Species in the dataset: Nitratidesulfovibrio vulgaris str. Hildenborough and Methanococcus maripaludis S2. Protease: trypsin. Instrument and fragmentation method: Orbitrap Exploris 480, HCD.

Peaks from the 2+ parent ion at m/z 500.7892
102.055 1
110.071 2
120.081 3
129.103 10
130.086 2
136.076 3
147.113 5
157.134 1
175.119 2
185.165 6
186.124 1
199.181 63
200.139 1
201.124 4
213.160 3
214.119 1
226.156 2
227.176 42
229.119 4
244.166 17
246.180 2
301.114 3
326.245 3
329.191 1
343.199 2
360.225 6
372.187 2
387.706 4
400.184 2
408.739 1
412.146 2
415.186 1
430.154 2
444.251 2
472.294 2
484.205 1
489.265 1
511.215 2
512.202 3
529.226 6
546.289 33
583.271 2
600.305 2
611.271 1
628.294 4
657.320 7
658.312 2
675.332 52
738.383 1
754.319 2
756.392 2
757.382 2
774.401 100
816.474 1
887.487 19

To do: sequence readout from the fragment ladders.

The precursor sits at m/z 500.7892 with charge 2+, so the neutral mass is 999.564 Da.

y series, reading in from the C-terminus, initial value water plus a proton (19.018):
y1 147.113: +128.095 = K
y2 246.180: +99.067 = V
y3 360.225: +114.045 = N
y4 489.265: +129.040 = E
y5 546.289: +57.024 = G
y6 675.332: +129.043 = E
y7 774.401: +99.069 = V
y8 887.487: +113.086 = L/I
Step from the final y ion to the whole peptide (MH+): 113.08 = L/I

The b series goes from the N-terminus, and its starting value is a proton (1.007):
b2 227.176: +226.169 = maybe L/I + L/I
b3 326.245: +99.069 = V

This spectrum was matched to LLVEGENVK, which has a computed mass of 999.560 Da. Note that the steps do not separate L from I.

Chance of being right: 99%
Interpreted peaks:
* 102.055 = E immonium
* 129.103 = y(1)-H2O
* 130.086 = y(1)-NH3
* 147.113 = y(1)
* 185.165 = int LV-CO
* 186.124 = int NV-CO
* 199.181 = a(2)
* 201.124 = int VE-CO
* 213.160 = int LV
* 214.119 = int NV
* 227.176 = b(2)
* 229.119 = int VE
* 246.180 = y(2)
* 301.114 = int GEN
* 326.245 = b(3)
* 343.199 = y(3)-NH3
* 360.225 = y(3)
* 387.706 = y(7) 2+
* 400.184 = int GENV
* 415.186 = int VEGE
* 444.251 = y(8) 2+
* 489.265 = y(4)
* 546.289 = y(5)
* 657.320 = y(6)-H2O
* 675.332 = y(6)
* 756.392 = y(7)-H2O
* 774.401 = y(7)
* 887.487 = y(8)